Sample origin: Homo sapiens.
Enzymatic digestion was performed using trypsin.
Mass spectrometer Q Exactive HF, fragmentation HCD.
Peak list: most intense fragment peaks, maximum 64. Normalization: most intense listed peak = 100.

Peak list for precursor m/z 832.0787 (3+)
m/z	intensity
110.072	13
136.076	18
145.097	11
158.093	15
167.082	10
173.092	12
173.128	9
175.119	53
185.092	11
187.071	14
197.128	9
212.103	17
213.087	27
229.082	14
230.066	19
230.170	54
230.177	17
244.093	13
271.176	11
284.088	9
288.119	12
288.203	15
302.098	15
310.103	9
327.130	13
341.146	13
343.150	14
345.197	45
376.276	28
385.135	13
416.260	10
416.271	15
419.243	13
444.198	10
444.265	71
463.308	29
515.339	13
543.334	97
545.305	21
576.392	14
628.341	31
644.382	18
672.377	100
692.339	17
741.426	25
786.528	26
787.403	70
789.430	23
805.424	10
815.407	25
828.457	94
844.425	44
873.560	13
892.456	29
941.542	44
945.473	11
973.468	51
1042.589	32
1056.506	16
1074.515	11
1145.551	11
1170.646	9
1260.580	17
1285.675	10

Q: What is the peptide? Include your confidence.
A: (tmt)-DVVEN(deam)GETADQTLSLM(ox)EQLR
Estimated probability: 99%
Other possibilities: none in contention

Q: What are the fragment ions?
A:
175.119: y1
288.203: y2
416.260: y3
545.305: y4
692.339: y5
805.424: y6
892.456: y7
345.197: b1
444.265: b2
543.334: b3
672.377: b4
787.403: b5
844.425: b6
973.468: b7
1074.515: b8
1145.551: b9
1260.580: b10
158.093: y1-NH3
271.176: y2-NH3
628.341: y5-CH4SO
741.426: y6-CH4SO
828.457: y7-CH4SO
941.542: y8-CH4SO
1042.589: y9-CH4SO
1170.646: y10-CH4SO
1285.675: y11-CH4SO
1056.506: b8-H2O
416.271: a2
515.339: a3
644.382: a4
945.473: a7
145.097: int(TA-CO)
173.092: int(TA)
187.071: int(GE)
244.093: int(DQ)
284.088: int(EN(deam)G-H2O)
288.119: int(GET)
302.098: int(EN(deam)G)
230.170: cleaved tag

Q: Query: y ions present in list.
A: y1, y2, y3, y4, y5, y6 and y7.